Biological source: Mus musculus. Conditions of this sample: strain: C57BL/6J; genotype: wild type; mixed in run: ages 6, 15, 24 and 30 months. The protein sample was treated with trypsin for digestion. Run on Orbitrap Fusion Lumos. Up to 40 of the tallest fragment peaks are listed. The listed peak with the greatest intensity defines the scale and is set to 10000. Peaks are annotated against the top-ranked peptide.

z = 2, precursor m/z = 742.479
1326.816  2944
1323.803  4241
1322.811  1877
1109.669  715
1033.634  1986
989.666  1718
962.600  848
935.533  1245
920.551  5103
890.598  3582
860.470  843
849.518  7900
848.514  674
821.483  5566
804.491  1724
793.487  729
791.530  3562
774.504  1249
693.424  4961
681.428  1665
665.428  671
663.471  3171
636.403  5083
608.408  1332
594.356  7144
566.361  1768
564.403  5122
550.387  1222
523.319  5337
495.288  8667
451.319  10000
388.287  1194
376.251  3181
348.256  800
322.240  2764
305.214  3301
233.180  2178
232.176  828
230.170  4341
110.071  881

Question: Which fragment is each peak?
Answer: 451.319 = y1, 564.403 = y2, 663.471 = y3, 791.530 = y4, 890.598 = y5, 989.666 = y6, 495.288 = b1, 594.356 = b2, 693.424 = b3, 821.483 = b4, 920.551 = b5, 1033.634 = b6, 774.504 = y4-NH3, 566.361 = a2, 665.428 = a3, 793.487 = a4, 305.214 = whole tag

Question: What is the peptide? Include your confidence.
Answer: [TMTpro]-W[Trp->Kynurenin]VVQVLK[TMTpro] (90%)

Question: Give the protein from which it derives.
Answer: Flavin-containing monooxygenase 1 (Fmo1, P50285), residues 388 to 394.